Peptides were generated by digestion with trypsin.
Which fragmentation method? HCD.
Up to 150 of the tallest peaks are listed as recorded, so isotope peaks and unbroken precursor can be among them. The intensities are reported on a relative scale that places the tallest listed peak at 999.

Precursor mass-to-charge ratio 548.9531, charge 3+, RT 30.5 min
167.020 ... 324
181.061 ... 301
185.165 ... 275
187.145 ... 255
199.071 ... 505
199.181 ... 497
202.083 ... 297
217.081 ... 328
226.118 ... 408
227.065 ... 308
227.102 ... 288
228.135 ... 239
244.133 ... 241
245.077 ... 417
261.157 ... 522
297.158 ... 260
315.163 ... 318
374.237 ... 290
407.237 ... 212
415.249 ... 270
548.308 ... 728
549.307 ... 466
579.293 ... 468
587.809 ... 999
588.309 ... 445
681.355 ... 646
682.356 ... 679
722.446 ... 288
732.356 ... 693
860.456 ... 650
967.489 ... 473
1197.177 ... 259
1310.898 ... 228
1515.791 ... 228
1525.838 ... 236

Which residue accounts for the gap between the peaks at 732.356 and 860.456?
Delta = 128.100; match: lysine (K) (residue mass 128.095).

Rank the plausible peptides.
EDLINSLKNDELNK (very strong)

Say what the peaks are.
202.083 int. NS
217.081 a2
227.065 b2-18
228.135 int. IN
244.133 y2-17
245.077 b2
261.157 y2
374.237 y3
579.293 y10-17^2
587.809 y10^2
588.309 y10^2 iso1
732.356 y6
860.456 y7
1515.791 y13

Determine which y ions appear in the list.
y2, y3, y6, y7, y10 and y13.

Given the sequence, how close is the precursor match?
With a calculated m/z of 548.9528, the error comes to +0.5 ppm.

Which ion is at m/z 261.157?
Ion: y2. m/z: 261.157. Corresponds to the last 2 residues (NK), charge 1+.